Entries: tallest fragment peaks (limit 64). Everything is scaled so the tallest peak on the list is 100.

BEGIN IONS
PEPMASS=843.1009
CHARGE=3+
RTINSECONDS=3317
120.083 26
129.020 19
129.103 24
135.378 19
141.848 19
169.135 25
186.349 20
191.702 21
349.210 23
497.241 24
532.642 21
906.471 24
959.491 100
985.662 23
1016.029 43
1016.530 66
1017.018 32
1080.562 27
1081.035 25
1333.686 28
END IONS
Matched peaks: [(959.491, "y16++"), (1016.029, "y17++ +L"), (1080.562, "y18++ +E"), (497.241, "b6"), (1016.530, "y17++ M+1")]
Best match: GGGPVELPEDMLKEMTGQLIAWR (60%) / something else (40%)

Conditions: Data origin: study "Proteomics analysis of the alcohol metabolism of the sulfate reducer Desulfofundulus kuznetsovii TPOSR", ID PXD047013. Species of origin: Desulfofundulus sp. TPOSR. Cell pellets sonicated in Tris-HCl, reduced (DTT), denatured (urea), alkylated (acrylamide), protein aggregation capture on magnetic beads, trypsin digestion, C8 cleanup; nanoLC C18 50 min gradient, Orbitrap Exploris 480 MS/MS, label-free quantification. Sample conditions: strain: TPOSR (DSM 110707); genome: GCF_011393055.1; material: cells; treatment: lactate (20 mM) as electron donor; time: mid-exponential phase. Protease for the digest: trypsin. Instrument and fragmentation method: Orbitrap Exploris 480, HCD.